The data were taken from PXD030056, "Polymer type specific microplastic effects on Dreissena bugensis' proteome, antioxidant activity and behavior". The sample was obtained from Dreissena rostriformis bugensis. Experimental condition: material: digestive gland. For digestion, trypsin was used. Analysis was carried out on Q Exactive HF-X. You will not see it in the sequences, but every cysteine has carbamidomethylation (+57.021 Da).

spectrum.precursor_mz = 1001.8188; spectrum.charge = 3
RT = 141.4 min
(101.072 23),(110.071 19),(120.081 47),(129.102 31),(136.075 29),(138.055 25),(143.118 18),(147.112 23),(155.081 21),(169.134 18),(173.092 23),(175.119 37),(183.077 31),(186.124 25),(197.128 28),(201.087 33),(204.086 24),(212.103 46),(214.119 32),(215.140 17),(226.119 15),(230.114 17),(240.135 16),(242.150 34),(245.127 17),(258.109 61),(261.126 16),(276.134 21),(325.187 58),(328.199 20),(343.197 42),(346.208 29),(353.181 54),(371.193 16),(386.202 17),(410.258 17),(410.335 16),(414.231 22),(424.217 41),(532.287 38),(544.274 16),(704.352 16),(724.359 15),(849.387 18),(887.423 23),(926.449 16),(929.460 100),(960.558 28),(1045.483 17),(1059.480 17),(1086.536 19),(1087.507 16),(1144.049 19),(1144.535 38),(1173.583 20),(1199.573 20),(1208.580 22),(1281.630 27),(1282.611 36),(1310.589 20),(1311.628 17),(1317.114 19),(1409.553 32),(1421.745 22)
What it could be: {"EAGLAFQDGDILHVLNHEDPNWWQAK": "strong, 90%"}
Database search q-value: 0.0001
Protein match: MAGUK p55 subfamily member 6 (DPMN_188055, A0A9D4DQ46)
Residues: 259-284
Measured neutral mass: 3002.435 Da
Residues the ladder does not order: E1-A2, A5-Q7, D8-L12, H13-N16, H17-D19, P20-W22, Q24-A25
Peak assignments: imm(Q) (101.072); imm(H) (110.071); imm(F) (120.081); y1-H2O (129.102); y1 (147.112); a2 (173.092); b2-H2O (183.077); b2 (201.087); a3 (230.114); AGL internal (242.150); b3 (258.109); y3-H2O (328.199); a4 (343.197); y3 (346.208); b4-H2O (353.181); b4 (371.193); b5-H2O (424.217); y4 (532.287); y14++ (887.423); y7 (929.460); y19++ (1144.049); y20-NH3++ (1199.573); y10 (1310.589); y22++ (1317.114)